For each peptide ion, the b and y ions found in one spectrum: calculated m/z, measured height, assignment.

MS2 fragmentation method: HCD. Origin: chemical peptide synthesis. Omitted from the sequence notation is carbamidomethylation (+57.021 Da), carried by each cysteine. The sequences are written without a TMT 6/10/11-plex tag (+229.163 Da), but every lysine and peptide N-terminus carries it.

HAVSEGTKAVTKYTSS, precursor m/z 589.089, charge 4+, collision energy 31
106.050 91 y1
184.118 36 b1++
193.082 272 y2
219.637 164 b2++
269.171 363 b3++
294.130 127 y3
312.687 272 b4++
367.229 236 b1
377.208 363 b5++
405.719 182 b6++
423.584 763 b8+++
438.266 708 b2
447.263 999 b9+++
456.243 73 b7++
457.193 73 y4
480.285 127 b10+++
513.968 127 b11+++
537.335 563 b3
624.367 164 b4
633.054 999 b12+++
634.872 182 b8++
670.390 291 b9++
687.408 654 b13+++
719.925 145 b10++
721.091 545 b14+++
721.935 127 y9++
750.102 127 b15+++
753.409 91 b5
772.458 91 y10++
800.969 327 y11++
810.431 54 b6
814.451 164 y5
865.490 145 y12++
909.006 363 y13++
915.498 545 y6
1014.567 73 y7
1085.604 91 y8

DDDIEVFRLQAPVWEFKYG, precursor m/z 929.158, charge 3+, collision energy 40
345.197 326 b1
460.224 500 b2
575.251 999 b3
596.361 296 y3
610.311 133 b8++
688.335 306 b4
730.883 204 b10++
743.429 377 y4
766.401 82 b11++
814.928 102 b12++
817.378 683 b5
864.462 133 b13++
872.472 173 y5
916.446 469 b6
935.514 82 y13++
957.502 82 b14++
985.049 71 y14++
1022.023 163 b15++
1058.551 204 y6
1063.515 102 b7
1095.557 71 b16++
1106.112 184 y16++
1221.139 71 y18++
1254.672 184 y8
1325.709 71 y9

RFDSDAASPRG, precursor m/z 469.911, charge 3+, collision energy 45
165.100 30 y3++
193.639 250 b1++
232.140 40 y2
267.173 20 b2++
324.687 729 b3++
329.193 250 y3
368.203 40 b4++
386.271 60 b1
416.225 290 y4
425.716 999 b5++
461.235 280 b6++
487.262 280 y5
496.754 110 b7++
533.340 20 b2
540.270 40 b8++
558.299 430 y6
648.367 30 b3
673.326 70 y7
760.358 80 y8
850.426 100 b5
875.385 30 y9
921.463 50 b6
992.500 20 b7
1022.454 30 y10

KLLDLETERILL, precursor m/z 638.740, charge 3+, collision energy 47
132.102 30 y1
245.186 60 y2
294.218 250 b1++
350.760 160 b2++
407.302 110 b3++
464.815 999 b4++
514.371 110 y4
521.357 130 b5++
585.879 290 b6++
587.428 60 b1
636.402 100 b7++
643.414 30 y5
700.924 100 b8++
744.461 90 y6
873.504 130 y7
928.623 70 b4
986.588 180 y8
1101.615 60 y9
1170.750 20 b6
1214.699 50 y10
1327.783 40 y11

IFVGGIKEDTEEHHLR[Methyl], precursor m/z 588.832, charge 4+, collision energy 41
189.135 999 y1
220.142 210 y3++
288.672 360 y4++
302.219 519 y2
343.254 559 b1
353.193 50 y5++
439.278 969 y3
468.238 70 y7++
490.323 839 b2
525.752 40 y8++
576.336 500 y4
587.392 200 b7++
646.413 140 b4
651.913 50 b8++
703.434 390 b5
705.379 250 y5
709.426 340 b9++
759.950 80 b10++
768.902 160 y10++
816.518 70 b6
824.472 130 b11++
834.422 120 y6
882.466 80 y13++
888.993 120 b12++
932.000 40 y14++
935.469 110 y7
1005.534 30 y15++
1050.496 60 y8
1179.539 70 y9

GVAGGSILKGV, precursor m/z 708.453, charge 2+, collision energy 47
287.192 869 b1
386.260 789 b2
457.297 300 b3
514.319 220 b4
532.366 300 y3
571.340 360 b5
621.403 40 b9++
645.450 200 y4
658.372 999 b6
758.534 60 y5
771.456 350 b7
884.540 200 b8
902.587 50 y7
959.609 40 y8
1030.646 50 y9